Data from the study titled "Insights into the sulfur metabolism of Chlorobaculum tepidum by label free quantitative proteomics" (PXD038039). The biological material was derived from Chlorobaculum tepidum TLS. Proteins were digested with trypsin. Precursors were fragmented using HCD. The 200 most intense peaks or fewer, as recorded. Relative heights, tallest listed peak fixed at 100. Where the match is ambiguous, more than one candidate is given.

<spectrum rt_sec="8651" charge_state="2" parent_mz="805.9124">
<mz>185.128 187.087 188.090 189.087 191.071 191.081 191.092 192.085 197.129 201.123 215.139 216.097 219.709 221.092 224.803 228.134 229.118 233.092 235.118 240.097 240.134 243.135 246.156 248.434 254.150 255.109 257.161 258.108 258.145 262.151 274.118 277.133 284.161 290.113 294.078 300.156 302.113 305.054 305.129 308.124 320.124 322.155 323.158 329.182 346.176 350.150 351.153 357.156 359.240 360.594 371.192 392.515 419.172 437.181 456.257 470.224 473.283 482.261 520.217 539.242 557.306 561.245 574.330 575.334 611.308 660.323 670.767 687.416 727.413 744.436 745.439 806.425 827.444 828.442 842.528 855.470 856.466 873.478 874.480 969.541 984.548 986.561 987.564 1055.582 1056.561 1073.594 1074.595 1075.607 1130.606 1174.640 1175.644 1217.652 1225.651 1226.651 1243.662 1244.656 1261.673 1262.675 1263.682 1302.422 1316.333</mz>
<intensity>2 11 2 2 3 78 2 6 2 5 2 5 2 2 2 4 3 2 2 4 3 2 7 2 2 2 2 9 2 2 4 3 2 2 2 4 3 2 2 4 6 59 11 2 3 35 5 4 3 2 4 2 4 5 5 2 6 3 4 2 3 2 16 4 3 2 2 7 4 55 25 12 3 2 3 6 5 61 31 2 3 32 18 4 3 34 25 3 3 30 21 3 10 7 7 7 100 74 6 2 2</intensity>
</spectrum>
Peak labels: 246.16: y2 +AR, 359.24: y3 +L, 473.28: y4 +N, 574.33: y5 +T, 687.42: y6 +L, 744.44: y7 +G, 873.48: y8 +E, 986.56: y9 +I, 1073.59: y10 +S, 1174.64: y11 +T, 1261.67: y12 +S, 350.15: b2 +YW, 437.18: b3 +S, 456.26: y4-NH3, 557.31: y5-NH3, 727.41: y7-NH3, 855.47: y8-H2O, 969.54: y9-NH3, 1055.58: y10-H2O, 1056.56: y10-NH3, 1243.66: y12-H2O, 419.17: b3-H2O, 520.22: b4-H2O, 322.16: a2, 185.13: LA internal, 189.09: ST internal, 197.13: LT-H2O internal, 201.12: SI internal, 215.14: LT internal, 216.10: TN internal, 228.13: NL internal, 243.14: IE internal, 274.12: WS internal, 300.16: IEG internal, 329.18: LTN internal, 323.16: a2 13C, 351.15: b2 13C, 575.33: y5 13C, 745.44: y7 13C, 856.47: y8-H2O 13C, 874.48: y8 13C, 987.56: y9 13C, 1074.60: y10 13C, 1075.61: y10 13C2, 1175.64: y11 13C, 1244.66: y12-H2O 13C, 1262.68: y12 13C, 1263.68: y12 13C2
Candidate sequences: {"YWSTSIEGLTNLAR": 0.99}
Molecular formula: C72H111N19O23; Precursor error: +0.1 ppm; Taxon: Chlorobaculum tepidum; Order not shown by the fragments: Y1-W2, A13-R14